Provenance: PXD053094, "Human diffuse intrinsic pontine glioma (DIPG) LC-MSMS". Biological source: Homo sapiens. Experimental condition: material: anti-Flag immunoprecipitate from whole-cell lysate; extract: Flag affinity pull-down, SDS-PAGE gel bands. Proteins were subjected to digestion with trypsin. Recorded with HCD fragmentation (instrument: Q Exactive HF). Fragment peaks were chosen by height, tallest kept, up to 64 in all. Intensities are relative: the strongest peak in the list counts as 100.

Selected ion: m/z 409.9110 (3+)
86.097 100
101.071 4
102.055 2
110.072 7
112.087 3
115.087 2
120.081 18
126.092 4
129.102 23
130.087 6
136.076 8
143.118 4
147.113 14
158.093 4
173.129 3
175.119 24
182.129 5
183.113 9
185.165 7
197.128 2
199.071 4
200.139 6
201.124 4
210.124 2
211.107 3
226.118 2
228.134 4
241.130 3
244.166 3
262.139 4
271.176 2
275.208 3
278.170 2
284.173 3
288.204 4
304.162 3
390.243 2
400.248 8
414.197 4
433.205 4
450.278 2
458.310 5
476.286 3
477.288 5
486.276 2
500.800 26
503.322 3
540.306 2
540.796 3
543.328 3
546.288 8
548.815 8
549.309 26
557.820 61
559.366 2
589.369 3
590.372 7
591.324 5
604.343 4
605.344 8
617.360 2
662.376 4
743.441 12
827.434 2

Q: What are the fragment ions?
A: 175.119 y1 | 288.204 y2 | 458.310 y4 | 743.441 y7 | 450.278 y8++ | 500.800 y9++ | 557.820 y10++ | 228.134 b2 | 827.434 b8 | 158.093 y1-NH3 | 271.176 y2-NH3 | 548.815 y10-H2O++ | 549.309 y10-NH3++ | 210.124 b2-H2O | 211.107 b2-NH3 | 200.139 a2 | 86.097 imm L/I | 112.087 imm R-NH3

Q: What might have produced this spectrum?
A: LNTRPSTGLLR, near certain

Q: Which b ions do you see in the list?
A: b2 and b8.

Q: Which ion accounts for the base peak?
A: m/z 86.097 corresponds to imm L/I, i.e. the immonium ion of leucine or isoleucine.

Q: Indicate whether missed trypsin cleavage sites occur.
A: Zero.